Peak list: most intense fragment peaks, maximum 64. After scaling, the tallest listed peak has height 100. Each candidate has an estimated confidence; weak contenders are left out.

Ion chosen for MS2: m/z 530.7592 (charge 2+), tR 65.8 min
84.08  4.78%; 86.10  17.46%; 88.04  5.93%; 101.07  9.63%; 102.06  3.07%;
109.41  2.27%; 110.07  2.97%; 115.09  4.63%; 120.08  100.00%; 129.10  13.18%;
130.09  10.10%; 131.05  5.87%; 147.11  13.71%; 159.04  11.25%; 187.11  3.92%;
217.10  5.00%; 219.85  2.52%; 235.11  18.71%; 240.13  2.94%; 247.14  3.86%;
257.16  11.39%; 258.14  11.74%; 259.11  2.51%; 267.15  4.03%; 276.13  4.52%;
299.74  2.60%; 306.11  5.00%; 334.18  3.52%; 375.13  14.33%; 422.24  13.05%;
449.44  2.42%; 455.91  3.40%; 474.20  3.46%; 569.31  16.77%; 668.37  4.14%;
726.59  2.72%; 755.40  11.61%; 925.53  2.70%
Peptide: (+43.01)-DFSVFFQK
How sure: 0.99
Alternatives: none
Molecular formula: C51H69N11O14
Calculated monoisotopic mass: 1059.5025 Da
Source protein: Mitochondrial proton/calcium exchanger protein (LETM1, O95202)
Measured neutral mass: 1059.504 Da
Peak assignments: 84.08: K-NH3 immonium, 88.04: D immonium, 101.07: Q immonium, 120.08: F immonium, 129.10: y1-H2O+, 130.09: y1-NH3+, 131.05: a1+, 147.11: y1+, 159.04: b1+, 187.11: SV internal, 217.10: FS-H2O internal, 235.11: FS internal, 247.14: VF internal, 257.16: y2-H2O+, 258.14: y2-NH3+, 276.13: FQ internal, 306.11: b2+, 334.18: FSV internal, 375.13: b3-H2O+, 422.24: y3+, 474.20: b4-H2O+, 569.31: y4+, 668.37: y5+, 755.40: y6+

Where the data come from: The specimen is from Homo sapiens. Sample conditions: material: lung tissue; clinical group: adjacent non-tumor lung; method: label-free LC-MS/MS, Q Exactive, basic reversed-phase fractionation; fraction: bRPLC fraction 06. The digesting enzyme was trypsin. Which fragmentation method? HCD.